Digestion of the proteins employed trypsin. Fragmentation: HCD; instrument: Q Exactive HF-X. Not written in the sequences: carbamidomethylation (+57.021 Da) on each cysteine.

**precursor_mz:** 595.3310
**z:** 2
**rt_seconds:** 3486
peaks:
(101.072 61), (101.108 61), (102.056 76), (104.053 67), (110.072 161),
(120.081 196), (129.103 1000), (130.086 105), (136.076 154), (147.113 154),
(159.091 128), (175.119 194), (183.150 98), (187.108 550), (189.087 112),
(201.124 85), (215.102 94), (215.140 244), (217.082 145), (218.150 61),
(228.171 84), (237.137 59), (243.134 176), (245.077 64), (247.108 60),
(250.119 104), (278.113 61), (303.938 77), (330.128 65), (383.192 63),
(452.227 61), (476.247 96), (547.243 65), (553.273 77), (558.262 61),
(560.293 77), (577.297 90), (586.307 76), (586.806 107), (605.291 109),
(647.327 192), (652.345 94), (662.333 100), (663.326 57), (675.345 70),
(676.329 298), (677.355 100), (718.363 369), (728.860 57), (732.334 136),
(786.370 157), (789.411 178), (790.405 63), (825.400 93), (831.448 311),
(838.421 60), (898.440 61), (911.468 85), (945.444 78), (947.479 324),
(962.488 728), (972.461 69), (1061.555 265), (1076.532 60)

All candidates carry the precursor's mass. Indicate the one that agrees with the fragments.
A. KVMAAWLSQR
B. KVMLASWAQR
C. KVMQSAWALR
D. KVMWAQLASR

Chosen: B (KVMLASWAQR).

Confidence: 99%
Peaks accounted for:
* 175.119 = y1
* 560.293 = y4
* 647.327 = y5
* 718.363 = y6
* 831.448 = y7
* 962.488 = y8
* 1061.555 = y9
* 228.171 = b2
* 101.108 = a1
* 101.072 = imm. Q
* 104.053 = imm. M
* 159.091 = imm. W
Apparently also in the isolation window: RPFSEDVNWGYEKR, charge 3, m/z 594.96; its peaks: y5 652.345, b6 732.334, y6 838.421, b8 945.444